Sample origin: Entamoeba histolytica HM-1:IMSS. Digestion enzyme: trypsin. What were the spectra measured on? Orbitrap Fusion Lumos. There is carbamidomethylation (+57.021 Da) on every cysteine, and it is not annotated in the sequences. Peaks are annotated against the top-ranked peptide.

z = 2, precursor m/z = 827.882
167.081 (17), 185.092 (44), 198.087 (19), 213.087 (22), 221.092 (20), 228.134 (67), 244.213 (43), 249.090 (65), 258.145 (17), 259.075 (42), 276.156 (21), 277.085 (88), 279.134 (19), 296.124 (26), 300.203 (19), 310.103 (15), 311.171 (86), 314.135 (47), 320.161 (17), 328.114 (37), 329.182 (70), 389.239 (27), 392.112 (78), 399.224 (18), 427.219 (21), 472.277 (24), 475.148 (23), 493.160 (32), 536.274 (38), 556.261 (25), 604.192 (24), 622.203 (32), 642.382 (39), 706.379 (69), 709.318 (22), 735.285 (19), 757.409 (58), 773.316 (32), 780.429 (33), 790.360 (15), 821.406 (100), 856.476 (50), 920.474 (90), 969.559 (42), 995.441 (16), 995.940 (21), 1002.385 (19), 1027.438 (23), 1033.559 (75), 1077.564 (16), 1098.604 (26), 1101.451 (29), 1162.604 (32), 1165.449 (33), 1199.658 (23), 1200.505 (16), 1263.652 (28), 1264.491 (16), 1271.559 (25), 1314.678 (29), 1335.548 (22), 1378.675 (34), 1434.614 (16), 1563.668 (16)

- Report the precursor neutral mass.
  1653.749 Da; that is (m/z − 1.00728) times 2.

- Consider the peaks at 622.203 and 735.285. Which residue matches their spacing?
  Delta = 113.082; match: leucine or isoleucine (L/I) (residue mass 113.084).

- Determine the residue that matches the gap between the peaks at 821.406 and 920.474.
  The spacing comes out at 99.068. That corresponds to valine (V), residue mass 99.068.

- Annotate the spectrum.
  y7 = 821.406, y8 = 920.474, b2 = 277.085, b3 = 392.112, y9 = 1033.559, y6 = 706.379, a2 = 249.090, y7-CH4SO = 757.409, y8-CH4SO = 856.476, y9-CH4SO = 969.559, b2-H2O = 259.075, y6-CH4SO = 642.382, y4 = 536.274, b3-CH4SO = 328.114, y12 = 1378.675, b5 = 622.203, b4 = 493.160, y10 = 1162.604, y12-CH4SO = 1314.678, y11 = 1263.652, y3 = 389.239, y10-CH4SO = 1098.604, b5-H2O = 604.192, y4-CH4SO = 472.277, y11-CH4SO = 1199.658, b4-H2O = 475.148, b2-CH4SO = 213.087, y2 = 276.156, b6 = 735.285, y2-H2O = 258.145

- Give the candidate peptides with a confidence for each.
  M[Oxidation]EDTELVDGLM[Oxidation]LEK, 99%
Likely co-fragmented peptide: INTVPSEIEYAVYNDHGM[Oxidation]CPR, 3+, precursor 827.71. Ions: b2 = 228.134, b3 = 329.182, y6 = 773.316, y8 = 1002.385, y9 = 1165.449, y11 = 1335.548